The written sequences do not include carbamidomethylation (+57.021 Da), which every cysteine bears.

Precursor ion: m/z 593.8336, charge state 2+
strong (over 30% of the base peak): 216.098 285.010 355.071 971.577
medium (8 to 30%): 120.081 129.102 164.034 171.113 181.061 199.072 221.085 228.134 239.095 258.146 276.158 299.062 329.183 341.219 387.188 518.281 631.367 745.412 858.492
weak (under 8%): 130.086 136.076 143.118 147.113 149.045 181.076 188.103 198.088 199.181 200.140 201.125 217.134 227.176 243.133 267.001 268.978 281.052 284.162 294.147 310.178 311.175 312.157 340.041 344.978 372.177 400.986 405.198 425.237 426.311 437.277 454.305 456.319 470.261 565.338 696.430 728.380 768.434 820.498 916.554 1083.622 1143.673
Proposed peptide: SQLINLLEEK 90%
Mass error: -6.6 ppm; Bonds covered: 8 of 9; Protein match: ADP-ribosylation factor-like protein 15 (ARL15, Q9NXU5); Protein positions: 188-197; Protein's organism: Homo sapiens; Neutral mass: 1185.653 Da; Order not fixed by the main ion series: S1-Q2
Assignments: 129.10 y1-H2O, 130.09 y1-NH3, 147.11 y1, 188.10 a2, 198.09 b2-H2O, 199.07 b2-NH3, 199.18 int. LI-CO, 200.14 int. IN-CO, 216.10 b2, 227.18 int. LI, 228.13 int. IN, 243.13 int. LE, 258.15 y2-H2O, 276.16 y2, 311.18 b3-H2O, 312.16 b3-NH3, 329.18 b3, 341.22 int. LIN, 372.18 int. LEE, 387.19 y3-H2O, 405.20 y3, 425.24 b4-NH3, 454.31 int. LINL, 470.26 int. NLLE, 518.28 y4, 631.37 y5, 728.38 y6-NH3, 745.41 y6, 858.49 y7, 971.58 y8

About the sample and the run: The sample originates from Homo sapiens. Fragmentation | HCD.